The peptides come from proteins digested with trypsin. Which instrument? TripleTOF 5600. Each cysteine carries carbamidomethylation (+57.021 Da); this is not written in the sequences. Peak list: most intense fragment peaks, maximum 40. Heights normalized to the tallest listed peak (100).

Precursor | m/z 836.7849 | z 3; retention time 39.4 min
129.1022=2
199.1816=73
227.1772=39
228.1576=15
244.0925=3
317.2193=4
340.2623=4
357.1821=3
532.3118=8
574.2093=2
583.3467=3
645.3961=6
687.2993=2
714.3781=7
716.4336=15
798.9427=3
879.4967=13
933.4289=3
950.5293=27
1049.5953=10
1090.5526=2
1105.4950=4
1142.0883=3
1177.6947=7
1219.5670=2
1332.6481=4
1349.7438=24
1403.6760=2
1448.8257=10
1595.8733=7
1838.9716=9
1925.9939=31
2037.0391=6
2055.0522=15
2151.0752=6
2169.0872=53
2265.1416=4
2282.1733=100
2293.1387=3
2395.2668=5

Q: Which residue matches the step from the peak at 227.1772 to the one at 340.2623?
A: Gap 113.0851: leucine or isoleucine (L/I), residue mass 113.0841.

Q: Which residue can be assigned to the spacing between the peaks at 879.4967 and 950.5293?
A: The match is alanine (A): gap 71.0326, residue mass 71.0371.

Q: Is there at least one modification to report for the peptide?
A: No modifications to list.

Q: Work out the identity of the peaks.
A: y3 +GIK (317.2193), y5 +SQ (532.3118), y6 +L (645.3961), y7 +A (716.4336), y8 +Y (879.4967), y9 +A (950.5293), y10 +V (1049.5953), y11 +K (1177.6947), y13 +GD (1349.7438), y14 +V (1448.8257), y15 +F (1595.8733), y17 +NE (1838.9716), y18 +S (1925.9939), y19 +E (2055.0522), y20 +N (2169.0872), y21 +L (2282.1733), y22 +I (2395.2668), b2 +LI (227.1772), b3 +L (340.2623), b5 +NE (583.3467), y1-H2O (129.1022), y19-H2O (2037.0391), y20-H2O (2151.0752), y21-NH3 (2265.1416), a2 (199.1816), int NE (244.0925)

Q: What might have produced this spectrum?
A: LILNESNEFVGDKVAYALSQGIK, 99%

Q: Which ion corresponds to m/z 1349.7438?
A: m/z 1349.7438 = y13; the last 13 residues (GDKVAYALSQGIK), charge 1+.